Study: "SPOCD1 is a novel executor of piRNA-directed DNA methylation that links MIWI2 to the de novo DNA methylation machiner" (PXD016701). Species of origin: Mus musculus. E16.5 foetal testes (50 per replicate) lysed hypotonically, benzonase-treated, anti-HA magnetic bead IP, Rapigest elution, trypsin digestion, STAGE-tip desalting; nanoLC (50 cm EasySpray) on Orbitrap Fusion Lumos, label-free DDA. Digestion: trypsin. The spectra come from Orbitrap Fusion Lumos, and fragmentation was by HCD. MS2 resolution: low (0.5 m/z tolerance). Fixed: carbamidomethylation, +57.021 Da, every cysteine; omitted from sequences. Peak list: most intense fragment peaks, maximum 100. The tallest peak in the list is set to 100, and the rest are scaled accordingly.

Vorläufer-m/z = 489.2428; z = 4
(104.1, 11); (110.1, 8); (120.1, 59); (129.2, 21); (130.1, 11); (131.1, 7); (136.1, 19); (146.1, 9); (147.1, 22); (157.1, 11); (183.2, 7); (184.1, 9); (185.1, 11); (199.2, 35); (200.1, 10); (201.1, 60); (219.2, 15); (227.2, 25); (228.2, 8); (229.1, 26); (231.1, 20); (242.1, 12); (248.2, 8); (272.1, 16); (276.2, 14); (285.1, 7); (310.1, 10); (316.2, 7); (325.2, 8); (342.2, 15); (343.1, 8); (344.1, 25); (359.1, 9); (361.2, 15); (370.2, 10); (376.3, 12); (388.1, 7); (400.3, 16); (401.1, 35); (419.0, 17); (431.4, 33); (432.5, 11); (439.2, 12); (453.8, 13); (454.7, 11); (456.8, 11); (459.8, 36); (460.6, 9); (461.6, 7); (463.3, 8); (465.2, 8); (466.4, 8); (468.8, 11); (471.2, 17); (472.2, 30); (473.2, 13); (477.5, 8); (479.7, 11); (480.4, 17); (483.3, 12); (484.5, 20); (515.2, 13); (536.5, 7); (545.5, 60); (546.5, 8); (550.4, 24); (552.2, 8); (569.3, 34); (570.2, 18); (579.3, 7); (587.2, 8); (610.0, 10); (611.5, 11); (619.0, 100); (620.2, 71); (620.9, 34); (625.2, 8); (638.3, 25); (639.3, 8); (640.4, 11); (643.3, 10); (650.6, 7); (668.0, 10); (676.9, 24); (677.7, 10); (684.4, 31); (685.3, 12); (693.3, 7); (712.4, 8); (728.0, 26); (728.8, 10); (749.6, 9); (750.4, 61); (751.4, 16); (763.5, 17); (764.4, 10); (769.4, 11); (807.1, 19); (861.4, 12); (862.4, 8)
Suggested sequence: NNLSASMFDLSMKDKPR
Estimated confidence: high, 99%
Precursor mass error: -1.4 ppm
Cleavages seen: 12 of 16
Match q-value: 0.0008
From protein: Rab11 family-interacting protein 5 (Rab11fip5, Q8R361)
Residues: 171-187
Taxon: Mus musculus
Labelled peaks: [(104.1, "imm(M)"), (120.1, "imm(F)"), (201.1, "a2"), (229.1, "b2"), (272.1, "y2"), (342.2, "b3"), (400.3, "y3"), (431.4, "y7 2+"), (515.2, "y4"), (545.5, "y9 2+"), (569.3, "b6-H2O"), (587.2, "b6"), (619.0, "y10 2+"), (643.3, "y5"), (684.4, "y11 2+"), (728.0, "y12 2+"), (763.5, "y13 2+"), (807.1, "y14 2+"), (861.4, "y7"), (862.4, "y7 isotope")]